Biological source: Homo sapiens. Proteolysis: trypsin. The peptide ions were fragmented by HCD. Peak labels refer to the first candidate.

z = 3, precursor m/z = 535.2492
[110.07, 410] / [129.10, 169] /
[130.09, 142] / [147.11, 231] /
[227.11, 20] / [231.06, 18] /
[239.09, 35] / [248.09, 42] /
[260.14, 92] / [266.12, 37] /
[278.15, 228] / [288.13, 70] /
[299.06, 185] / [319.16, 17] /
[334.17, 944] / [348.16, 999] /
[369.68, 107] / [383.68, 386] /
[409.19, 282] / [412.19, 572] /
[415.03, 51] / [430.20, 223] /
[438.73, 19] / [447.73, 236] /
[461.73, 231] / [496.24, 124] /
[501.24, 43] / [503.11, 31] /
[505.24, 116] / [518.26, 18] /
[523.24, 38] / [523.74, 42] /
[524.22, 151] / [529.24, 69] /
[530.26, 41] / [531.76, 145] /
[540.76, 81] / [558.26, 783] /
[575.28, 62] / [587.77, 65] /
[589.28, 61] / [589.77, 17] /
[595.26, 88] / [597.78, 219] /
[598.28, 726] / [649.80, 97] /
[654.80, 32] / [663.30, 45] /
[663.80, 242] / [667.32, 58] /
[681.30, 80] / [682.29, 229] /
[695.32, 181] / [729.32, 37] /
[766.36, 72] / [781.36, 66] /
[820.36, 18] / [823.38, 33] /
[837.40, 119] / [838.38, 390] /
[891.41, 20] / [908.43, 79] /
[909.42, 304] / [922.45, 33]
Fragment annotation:
147.11 → y1 +K
278.15 → y2 +M
409.19 → y3 +M
524.22 → y4 +N(+0.98)
595.26 → y5 +A
682.29 → y6 +S
781.36 → y7 +V
838.38 → y8 +G
909.42 → y9 +A
523.74 → y10^2 +H
587.77 → y12^2 +AG
430.20 → b4
501.24 → b5 +A
558.26 → b6 +G
695.32 → b7 +H
348.16 → b7^2
766.36 → b8 +A
383.68 → b8^2
823.38 → b9 +G
412.19 → b9^2
922.45 → b10 +V
461.73 → b10^2
505.24 → b11^2 +S
540.76 → b12^2 +A
598.28 → b13^2 +N(+0.98)
663.80 → b14^2 +M
729.32 → b15^2 +M
129.10 → y1-H2O
130.09 → y1-NH3
820.36 → y8-H2O
891.41 → y9-H2O
227.11 → b2-NH3
496.24 → b11-H2O^2
531.76 → b12-H2O^2
589.28 → b13-H2O^2
589.77 → b13-NH3^2
654.80 → b14-H2O^2
530.26 → a6
667.32 → a7
529.24 → precursor-H2O^3
266.12 → AGH internal
110.07 → immonium H
Best candidate: SRADAGHAGVSAN(+0.98)MMK [confident, 99%]
PTMs: deamidation on N13
Formula: C63H106N22O23S2
Mass error: +0.9 ppm
Share of listed intensity explained: 76%
Bonds covered: 12 of 15
From protein: Spindlin-1 (SPIN1, Q9Y657)
Observed mass: 1602.726 Da